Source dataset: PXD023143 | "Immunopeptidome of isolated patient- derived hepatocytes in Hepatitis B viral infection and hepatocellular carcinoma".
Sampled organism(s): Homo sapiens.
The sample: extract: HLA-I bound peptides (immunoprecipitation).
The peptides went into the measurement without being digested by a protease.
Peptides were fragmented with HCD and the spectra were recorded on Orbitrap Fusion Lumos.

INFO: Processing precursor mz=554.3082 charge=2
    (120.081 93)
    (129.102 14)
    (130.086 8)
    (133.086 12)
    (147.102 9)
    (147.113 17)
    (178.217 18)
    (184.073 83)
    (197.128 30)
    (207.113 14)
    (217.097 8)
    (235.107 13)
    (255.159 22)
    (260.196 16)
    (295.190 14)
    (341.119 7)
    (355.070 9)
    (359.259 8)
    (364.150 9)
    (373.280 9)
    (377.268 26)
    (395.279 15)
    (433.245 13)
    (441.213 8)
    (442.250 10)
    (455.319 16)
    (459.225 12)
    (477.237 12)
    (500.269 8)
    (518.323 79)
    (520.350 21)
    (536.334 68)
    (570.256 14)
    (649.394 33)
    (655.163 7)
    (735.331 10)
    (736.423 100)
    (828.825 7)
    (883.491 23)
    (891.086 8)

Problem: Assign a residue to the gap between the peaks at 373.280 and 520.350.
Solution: The separation is 147.070, consistent with phenylalanine (F) at residue mass 147.068.

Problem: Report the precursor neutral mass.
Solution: That works out to 1106.602 Da: (m/z − 1.00728) × 2.

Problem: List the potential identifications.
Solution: (-17.03)-QIFSEFLLK (prob. 0.99)

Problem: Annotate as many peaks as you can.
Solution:
- 120.081: immonium F
- 129.102: y1-H2O
- 130.086: y1-NH3
- 147.113: y1
- 197.128: a2
- 207.113: b2-H2O
- 217.097: FS-H2O internal
- 235.107: FS internal
- 260.196: y2
- 364.150: FSE internal
- 373.280: y3
- 433.245: y7-H2O 2+
- 441.213: b4-H2O
- 442.250: y7 2+
- 459.225: b4
- 477.237: IFSE internal
- 520.350: y4
- 570.256: b5-H2O
- 649.394: y5
- 735.331: b6
- 736.423: y6
- 883.491: y7

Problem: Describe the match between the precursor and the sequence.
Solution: That is an error of +0.6 ppm, since the calculated m/z is 554.3079.

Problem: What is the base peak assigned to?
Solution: The annotation at m/z 736.423 is y6, which stands for the last 6 residues (SEFLLK), charge 1+.